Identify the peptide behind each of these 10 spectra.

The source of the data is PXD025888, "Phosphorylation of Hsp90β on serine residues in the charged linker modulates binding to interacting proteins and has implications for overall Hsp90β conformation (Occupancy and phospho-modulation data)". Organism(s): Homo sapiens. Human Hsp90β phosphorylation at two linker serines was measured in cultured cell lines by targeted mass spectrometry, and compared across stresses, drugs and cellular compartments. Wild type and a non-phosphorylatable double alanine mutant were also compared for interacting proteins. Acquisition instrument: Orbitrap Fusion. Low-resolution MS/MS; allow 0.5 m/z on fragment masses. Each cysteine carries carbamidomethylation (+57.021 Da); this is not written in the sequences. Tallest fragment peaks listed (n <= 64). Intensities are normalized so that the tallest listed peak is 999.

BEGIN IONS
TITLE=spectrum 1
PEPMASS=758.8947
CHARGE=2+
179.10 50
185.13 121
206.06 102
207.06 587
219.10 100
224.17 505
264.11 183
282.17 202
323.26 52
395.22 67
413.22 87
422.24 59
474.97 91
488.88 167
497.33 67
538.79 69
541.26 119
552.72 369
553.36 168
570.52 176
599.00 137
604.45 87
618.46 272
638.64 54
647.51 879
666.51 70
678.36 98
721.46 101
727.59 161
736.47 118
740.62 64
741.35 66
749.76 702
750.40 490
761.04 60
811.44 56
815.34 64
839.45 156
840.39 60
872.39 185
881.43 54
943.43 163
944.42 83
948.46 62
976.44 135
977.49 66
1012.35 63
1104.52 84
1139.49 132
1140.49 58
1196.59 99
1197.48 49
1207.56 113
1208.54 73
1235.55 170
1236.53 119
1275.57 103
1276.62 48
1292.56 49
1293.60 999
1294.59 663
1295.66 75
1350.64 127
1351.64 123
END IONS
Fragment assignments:
y1 +R[+10.0083] 185.13
y2 +P 282.17
y3 +M 413.22
y4 +Q 541.26
y5 +H 678.36
y6 +H 815.34
y7 +G 872.39
y8 +A 943.43
y10 +PV 1139.49
y10 2+ 570.52
y11 +G 1196.59
y11 2+ 599.00
y12 +P 1293.60
y12 2+ 647.51
b2 +GR[+10.0083] 224.17
b7 2+ 323.26
b9 +GH 839.45
b10 +H 976.44
b10 2+ 488.88
b11 +Q 1104.52
b11 2+ 552.72
b12 +M 1235.55
b12 2+ 618.46
y2-H2O 264.11
y3-H2O 395.22
y12-H2O 1275.57
b2-H2O 206.06
b2-NH3 207.06
a9 811.44
a10 948.46
a12 1207.56
parent-H2O 2+ 749.76
b9 iso1 840.39
y8 iso1 944.42
b10 iso1 977.49
y10 iso1 1140.49
y11 iso1 1197.48
b12 iso1 1236.53
y12 iso1 1294.59
Top hit: GR[+10.0083]PGPVAGHHQMPR[+10.0083]
P(correct): 0.99
Alternatives: none close
Calculated monoisotopic mass: 1515.7744 Da
Precursor error: +0.3 ppm
Matched intensity: 77%
Cleavages seen: 11 of 13
Protein match: Protein transport protein Sec31A (SEC31A, O94979)
Residues the ladder does not order: G1-R2, P5-V6

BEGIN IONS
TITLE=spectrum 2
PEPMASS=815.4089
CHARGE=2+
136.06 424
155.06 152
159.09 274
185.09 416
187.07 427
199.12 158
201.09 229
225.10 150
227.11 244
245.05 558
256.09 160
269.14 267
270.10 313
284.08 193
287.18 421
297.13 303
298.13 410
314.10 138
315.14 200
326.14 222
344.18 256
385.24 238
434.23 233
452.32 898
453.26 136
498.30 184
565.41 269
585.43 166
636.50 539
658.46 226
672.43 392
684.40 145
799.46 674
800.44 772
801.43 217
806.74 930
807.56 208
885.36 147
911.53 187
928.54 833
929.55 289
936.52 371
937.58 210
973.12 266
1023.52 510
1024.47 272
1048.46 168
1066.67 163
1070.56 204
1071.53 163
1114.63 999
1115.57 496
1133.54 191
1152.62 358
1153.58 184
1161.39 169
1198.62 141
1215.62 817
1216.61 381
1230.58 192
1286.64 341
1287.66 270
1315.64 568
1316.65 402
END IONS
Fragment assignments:
y1 +R[+10.0083] 185.09
y2 +L 298.13
y3 +S 385.24
y4 +L 498.30
y5 +S 585.43
y6 +S 672.43
y7 +Q 800.44
y8 +Q 928.54
y9 +W 1114.63
y10 +T 1215.62
y11 +A 1286.64
b2 +ED 245.05
b3 +V 344.18
y8-NH3 911.53
y10-NH3 1198.62
b2-H2O 227.11
b3-H2O 326.14
b6-H2O or y12-H2O 2+ 684.40
parent-H2O 2+ 806.74
immonium W 159.09
y7 iso1 801.43
y8 iso1 929.55
y9 iso1 1115.57
y10 iso1 1216.61
y11 iso1 1287.66
Top hit: EDVATWQQSSLSLR[+10.0083]
P(correct): 0.99
Alternatives: none close
Calculated monoisotopic mass: 1628.8034 Da
Precursor error: -0.1 ppm
Matched intensity: 47%
Cleavages seen: 12 of 13
Protein match: Nucleolar protein 14 (NOP14, P78316)
Residues the ladder does not order: E1-D2

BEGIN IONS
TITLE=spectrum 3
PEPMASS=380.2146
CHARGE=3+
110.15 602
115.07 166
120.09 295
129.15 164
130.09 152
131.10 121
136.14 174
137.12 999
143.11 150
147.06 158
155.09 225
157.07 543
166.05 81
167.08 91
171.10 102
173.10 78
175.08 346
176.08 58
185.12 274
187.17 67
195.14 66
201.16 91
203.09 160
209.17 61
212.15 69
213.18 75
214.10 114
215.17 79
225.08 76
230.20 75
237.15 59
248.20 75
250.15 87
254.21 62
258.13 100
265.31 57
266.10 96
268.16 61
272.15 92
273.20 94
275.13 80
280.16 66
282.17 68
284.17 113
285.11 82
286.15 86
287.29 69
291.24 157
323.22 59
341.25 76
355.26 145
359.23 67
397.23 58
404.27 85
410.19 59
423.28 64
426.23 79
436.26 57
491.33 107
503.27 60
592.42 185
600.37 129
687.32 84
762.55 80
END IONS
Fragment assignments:
y1 +K[+8.0142] 155.09
y2 +K[+8.0142] 291.24
y3 +L 404.27
y4 +S 491.33
y5 +T 592.42
y7 +GL 762.55
y8 3+ +S 284.17
b2 +SD 203.09
y1-H2O 137.12
y2-H2O 273.20
b2-H2O 185.12
b3-H2O 272.15
a2 175.08
Top hit: SDSSGLTSLK[+8.0142]K[+8.0142]
P(correct): 0.99
Alternatives: none close
Calculated monoisotopic mass: 1137.6212 Da
Precursor error: +0.7 ppm
Matched intensity: 34%
Cleavages seen: 8 of 10
Protein match: Nucleolar protein 8 (NOL8, Q76FK4)
Residues the ladder does not order: S1-D2, G5-L6

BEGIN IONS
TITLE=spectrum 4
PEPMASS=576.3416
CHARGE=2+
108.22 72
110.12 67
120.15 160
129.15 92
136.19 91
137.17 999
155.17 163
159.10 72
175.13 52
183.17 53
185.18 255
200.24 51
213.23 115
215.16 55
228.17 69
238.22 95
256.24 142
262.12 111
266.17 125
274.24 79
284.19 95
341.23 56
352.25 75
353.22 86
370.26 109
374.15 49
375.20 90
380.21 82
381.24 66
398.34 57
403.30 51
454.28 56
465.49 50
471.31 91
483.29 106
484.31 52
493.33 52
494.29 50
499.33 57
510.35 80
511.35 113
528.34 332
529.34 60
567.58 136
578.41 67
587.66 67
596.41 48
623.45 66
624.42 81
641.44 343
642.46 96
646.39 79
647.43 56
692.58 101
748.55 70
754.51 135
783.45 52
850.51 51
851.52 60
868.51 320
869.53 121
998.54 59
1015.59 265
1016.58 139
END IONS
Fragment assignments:
y1 +K[+8.0142] 155.17
y4 +TNT 471.31
y5 +G 528.34
y6 +L 641.44
y7 +I 754.51
y8 +N 868.51
y9 +F 1015.59
b2 +K[+8.0142]F 284.19
b3 +N 398.34
b4 +I 511.35
b5 +L 624.42
y1-H2O 137.17
y2-H2O 238.22
y3-H2O 352.25
y3-NH3 353.22
y4-NH3 454.28
y5-H2O 510.35
y6-H2O 623.45
y8-H2O 850.51
y8-NH3 851.52
y9-NH3 998.54
b2-H2O 266.17
b3-H2O 380.21
b4-H2O 493.33
a4 483.29
a5 596.41
y2 or a2 256.24
y3 or a3 370.26
parent-H2O 2+ 567.58
immonium F 120.15
y5 iso1 529.34
y6 iso1 642.46
y8 iso1 869.53
y9 iso1 1016.58
Top hit: K[+8.0142]FNILGTNTK[+8.0142]
P(correct): 0.99
Alternatives: none close
Calculated monoisotopic mass: 1150.6681 Da
Precursor error: +0.5 ppm
Matched intensity: 69%
Cleavages seen: 7 of 9
Protein match: Signal transducer and activator of transcription 3 (STAT3, P40763)
Residues the ladder does not order: T7-T9

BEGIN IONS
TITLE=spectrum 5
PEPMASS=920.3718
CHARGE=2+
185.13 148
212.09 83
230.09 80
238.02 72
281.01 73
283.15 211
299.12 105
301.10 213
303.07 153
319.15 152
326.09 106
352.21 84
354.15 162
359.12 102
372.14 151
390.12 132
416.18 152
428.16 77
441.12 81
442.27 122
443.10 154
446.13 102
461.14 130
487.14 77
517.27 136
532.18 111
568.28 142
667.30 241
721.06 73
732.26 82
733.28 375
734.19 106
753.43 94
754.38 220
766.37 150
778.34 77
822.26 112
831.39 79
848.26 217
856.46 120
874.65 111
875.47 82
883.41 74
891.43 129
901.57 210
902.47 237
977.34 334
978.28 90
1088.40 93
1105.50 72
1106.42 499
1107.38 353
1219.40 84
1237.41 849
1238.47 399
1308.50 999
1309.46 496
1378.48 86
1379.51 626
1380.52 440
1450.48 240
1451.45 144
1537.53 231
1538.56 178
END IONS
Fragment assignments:
y1 +R[+10.0083] 185.13
y3 +SS 359.12
y4 +S 446.13
y5 +A 517.27
y7 +SE 733.28
y8 +D 848.26
y9 +E 977.34
y10 +E 1106.42
y11 +M 1237.41
y12 +A 1308.50
y13 +A 1379.51
y14 +A 1450.48
y15 +S 1537.53
b3 +AAC 303.07
b4 +S 390.12
b5 +A 461.14
b6 +A 532.18
y4-H2O 428.16
y8-NH3 831.39
y10-H2O 1088.40
y11-H2O 1219.40
b4-H2O 372.14
b5-H2O 443.10
y9 iso1 978.28
y11 iso1 1238.47
y12 iso1 1309.46
y13 iso1 1380.52
y14 iso1 1451.45
y15 iso1 1538.56
Top hit: AACSAAAMEEDSEASSSR[+10.0083]
P(correct): 0.99
Alternatives: none close
Calculated monoisotopic mass: 1838.7286 Da
Precursor error: +0.2 ppm
Matched intensity: 63%
Cleavages seen: 13 of 17
Protein match: Ubiquitin-protein ligase E3A (UBE3A, Q05086)
Residues the ladder does not order: A1-C3, S12-E13

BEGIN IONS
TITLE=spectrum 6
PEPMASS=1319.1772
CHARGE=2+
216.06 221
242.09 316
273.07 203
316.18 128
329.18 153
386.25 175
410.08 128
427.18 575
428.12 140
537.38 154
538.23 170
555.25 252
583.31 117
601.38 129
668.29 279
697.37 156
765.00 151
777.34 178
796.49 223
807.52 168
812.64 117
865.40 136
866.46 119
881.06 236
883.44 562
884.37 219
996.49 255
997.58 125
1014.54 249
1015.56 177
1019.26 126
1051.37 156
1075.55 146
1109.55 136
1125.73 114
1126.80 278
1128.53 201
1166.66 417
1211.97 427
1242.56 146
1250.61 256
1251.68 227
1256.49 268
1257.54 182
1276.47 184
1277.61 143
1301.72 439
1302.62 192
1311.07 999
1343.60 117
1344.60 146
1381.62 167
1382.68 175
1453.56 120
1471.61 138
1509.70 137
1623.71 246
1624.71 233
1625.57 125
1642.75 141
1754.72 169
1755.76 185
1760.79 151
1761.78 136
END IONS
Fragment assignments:
y2 +SK[+8.0142] 242.09
y4 +GQ 427.18
y5 +Q 555.25
y6 +L 668.29
y7 +Q 796.49
y8 +S 883.44
y10 +LL 1109.55
y11 +G 1166.66
y13 +SQ 1381.62
y14 +Q 1509.70
y16 +HN 1760.79
y16 2+ 881.06
y18 2+ +LY 1019.26
y20 2+ +SQ 1126.80
y22 2+ +GL 1211.97
b2 +SQ 216.06
b3 +G 273.07
b4 +L 386.25
b6 +SQ 601.38
b9 +LYH 1014.54
b10 +N 1128.53
b11 +Q 1256.49
b12 +S 1343.60
b13 +Q 1471.61
b14 2+ +G 765.00
b16 +LL 1754.72
y4-NH3 410.08
y5-NH3 538.23
y8-H2O 865.40
b6-H2O 583.31
b7-NH3 697.37
b13-H2O 1453.56
y9 or b9-H2O 996.49
y15 or b15-H2O 1623.71
parent-NH3 2+ 1311.07
y4 iso1 428.12
y8 iso1 884.37
b9 iso1 1015.56
b11 iso1 1257.54
y13 iso1 1382.68
b16 iso1 1755.76
y16 iso1 1761.78
Top hit: SQGLSQLYHNQSQGLLSQLQGQSK[+8.0142]
P(correct): 0.99
Alternatives: none close
Calculated monoisotopic mass: 2636.3398 Da
Precursor error: +0.0 ppm
Matched intensity: 72%
Cleavages seen: 17 of 23
Protein match: Eukaryotic translation initiation factor 4 gamma 2 (EIF4G2, P78344)
Residues the ladder does not order: S1-Q2, S5-Q6, L7-Y8, G21-Q22, S23-K24

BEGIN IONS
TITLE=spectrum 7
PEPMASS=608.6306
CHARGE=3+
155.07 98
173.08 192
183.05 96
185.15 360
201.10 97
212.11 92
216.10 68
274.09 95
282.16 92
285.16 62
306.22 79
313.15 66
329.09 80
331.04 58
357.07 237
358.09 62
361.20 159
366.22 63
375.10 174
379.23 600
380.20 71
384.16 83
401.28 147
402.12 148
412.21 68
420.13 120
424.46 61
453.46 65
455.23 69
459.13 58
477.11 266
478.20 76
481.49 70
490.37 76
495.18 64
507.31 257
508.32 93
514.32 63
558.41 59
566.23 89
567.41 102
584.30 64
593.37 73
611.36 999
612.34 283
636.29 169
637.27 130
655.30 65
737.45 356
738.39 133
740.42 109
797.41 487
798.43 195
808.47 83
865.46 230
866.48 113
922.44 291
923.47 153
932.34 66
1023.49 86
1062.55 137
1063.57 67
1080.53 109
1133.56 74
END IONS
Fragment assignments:
y1 +R[+10.0083] 185.15
y2 +P 282.16
y3 +P 379.23
y4 +Q 507.31
y5 +E 636.29
y6 +T 737.45
y7 +A 808.47
y8 +G 865.46
y9 +G 922.44
y10 +T 1023.49
y11 +G 1080.53
y13 2+ +AA 611.36
b2 +EA 201.10
b4 +AG 329.09
b10 2+ 401.28
y3-H2O 361.20
y4-NH3 490.37
y11-H2O 1062.55
y12-H2O 1133.56
y12-H2O 2+ 567.41
b2-H2O 183.05
b5-H2O 412.21
b7-H2O 584.30
b8-H2O 655.30
a2 173.08
y3 iso1 380.20
y4 iso1 508.32
y6 iso1 738.39
y8 iso1 866.48
y9 iso1 923.47
y11-H2O iso1 1063.57
Top hit: EAAGTTAAAGTGGATEQPPR[+10.0083]
P(correct): 0.99
Alternatives: none close
Calculated monoisotopic mass: 1822.8685 Da
Precursor error: +0.8 ppm
Matched intensity: 60%
Cleavages seen: 14 of 19
Protein match: U4/U6.U5 tri-snRNP-associated protein 1 (SART1, O43290)
Residues the ladder does not order: E1-A2, A3-G4, T5-A7

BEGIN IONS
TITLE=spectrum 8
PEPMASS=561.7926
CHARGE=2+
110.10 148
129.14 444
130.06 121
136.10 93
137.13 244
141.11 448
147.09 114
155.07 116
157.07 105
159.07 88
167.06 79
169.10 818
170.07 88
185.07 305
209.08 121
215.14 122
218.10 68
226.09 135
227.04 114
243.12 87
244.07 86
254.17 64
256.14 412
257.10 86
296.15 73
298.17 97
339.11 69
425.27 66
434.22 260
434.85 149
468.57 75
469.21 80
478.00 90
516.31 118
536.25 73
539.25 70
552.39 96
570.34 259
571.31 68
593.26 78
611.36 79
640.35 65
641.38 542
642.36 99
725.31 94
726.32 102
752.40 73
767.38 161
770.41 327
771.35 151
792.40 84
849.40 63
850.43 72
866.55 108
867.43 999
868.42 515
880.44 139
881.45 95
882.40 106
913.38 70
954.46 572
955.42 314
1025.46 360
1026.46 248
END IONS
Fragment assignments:
y1 +R[+10.0083] 185.07
y2 +L 298.17
y5 +GNT 570.34
y6 +A 641.38
y7 +E 770.41
y8 +P 867.43
y8 2+ 434.22
y9 +S 954.46
y9 2+ 478.00
y10 +A 1025.46
b2 +PA 169.10
b3 +S 256.14
y1-H2O 167.06
y7-H2O 752.40
y8-H2O 849.40
y8-NH3 850.43
y8-H2O 2+ 425.27
b6-NH3 536.25
b7-NH3 593.26
a2 141.11
y5 iso1 571.31
y6 iso1 642.36
y7 iso1 771.35
y8 iso1 868.42
y9 iso1 955.42
y10 iso1 1026.46
Top hit: PASPEAGNTLR[+10.0083]
P(correct): 0.99
Alternatives: none close
Calculated monoisotopic mass: 1121.5705 Da
Precursor error: +0.2 ppm
Matched intensity: 63%
Cleavages seen: 8 of 10
Protein match: Anaphase-promoting complex subunit 2 (ANAPC2, Q9UJX6)
Residues the ladder does not order: G7-T9

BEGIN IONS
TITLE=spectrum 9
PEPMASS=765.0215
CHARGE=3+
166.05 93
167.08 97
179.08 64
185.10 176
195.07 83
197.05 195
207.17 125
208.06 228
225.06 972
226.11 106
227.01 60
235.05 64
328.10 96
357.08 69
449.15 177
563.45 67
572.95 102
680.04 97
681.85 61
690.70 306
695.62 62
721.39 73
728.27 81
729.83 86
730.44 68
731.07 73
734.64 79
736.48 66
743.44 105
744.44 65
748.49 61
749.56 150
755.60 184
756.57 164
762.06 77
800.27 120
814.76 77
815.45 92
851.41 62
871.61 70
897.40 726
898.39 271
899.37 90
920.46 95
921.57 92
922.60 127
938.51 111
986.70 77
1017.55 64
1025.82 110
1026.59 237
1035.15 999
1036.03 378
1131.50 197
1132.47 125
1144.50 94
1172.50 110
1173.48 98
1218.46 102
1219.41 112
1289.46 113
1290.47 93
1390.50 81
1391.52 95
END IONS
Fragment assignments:
y1 +R[+10.0083] 185.10
y3 +GD 357.08
y3 2+ 179.08
y8 800.27
y9 +P 897.40
y9 2+ 449.15
y11 +PH 1131.50
y12 +S 1218.46
y13 +A 1289.46
y14 +T 1390.50
y16 2+ +TH 814.76
y17 2+ +L 871.61
y19 2+ +ET 986.70
y20 2+ +P 1035.15
y20 3+ 690.70
b2 +SH 225.06
y1-H2O 167.08
b11-H2O 1144.50
b11-H2O 2+ 572.95
a2 197.05
y9 iso1 898.39
y11 iso1 1132.47
y13 iso1 1290.47
Top hit: SHPETLTHTASPHPGGAEEGDR[+10.0083]
P(correct): 0.99
Alternatives: none close
Calculated monoisotopic mass: 2292.0395 Da
Precursor error: +1.4 ppm
Matched intensity: 55%
Cleavages seen: 12 of 21
Protein match: Ankyrin repeat and SAM domain-containing protein 1A (ANKS1A, Q92625)
Residues the ladder does not order: S1-H2, E4-T5, T7-H8, P12-H13, G15-E19, G20-D21

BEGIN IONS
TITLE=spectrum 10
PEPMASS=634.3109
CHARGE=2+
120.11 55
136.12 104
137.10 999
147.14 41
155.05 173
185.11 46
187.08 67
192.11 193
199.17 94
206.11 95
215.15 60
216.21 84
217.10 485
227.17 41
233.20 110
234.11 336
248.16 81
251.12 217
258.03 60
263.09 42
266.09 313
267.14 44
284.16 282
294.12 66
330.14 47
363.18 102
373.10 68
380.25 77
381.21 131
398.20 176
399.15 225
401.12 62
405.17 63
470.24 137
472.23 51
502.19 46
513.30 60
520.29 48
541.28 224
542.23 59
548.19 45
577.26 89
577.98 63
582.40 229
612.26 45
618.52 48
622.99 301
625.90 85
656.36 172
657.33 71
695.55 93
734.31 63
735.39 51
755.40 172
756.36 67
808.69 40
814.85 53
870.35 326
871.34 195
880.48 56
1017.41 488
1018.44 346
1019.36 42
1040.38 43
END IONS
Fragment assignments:
y1 +K[+8.0142] 155.05
y2 +E 284.16
y3 +D 399.15
y4 +A 470.24
y5 +A 541.28
y6 +D 656.36
y7 +V 755.40
y8 +D 870.35
y9 +F 1017.41
y10 2+ +K[+8.0142] 577.26
b2 +NK[+8.0142] 251.12
b3 +F 398.20
b4 +D 513.30
b5 +V 612.26
y1-H2O 137.10
y2-H2O 266.09
b2-H2O 233.20
b2-NH3 234.11
b3-H2O 380.25
b3-NH3 or y3-H2O 381.21
immonium F 120.11
y5 iso1 542.23
y6 iso1 657.33
y7 iso1 756.36
y8 iso1 871.34
y9 iso1 1018.44
Top hit: NK[+8.0142]FDVDAADEK[+8.0142]
P(correct): 0.99
Alternatives: none close
Calculated monoisotopic mass: 1266.6063 Da
Precursor error: +0.8 ppm
Matched intensity: 63%
Cleavages seen: 10 of 10
Protein match: 5'-3' exoribonuclease 2 (XRN2, Q9H0D6)
Residues the ladder does not order: none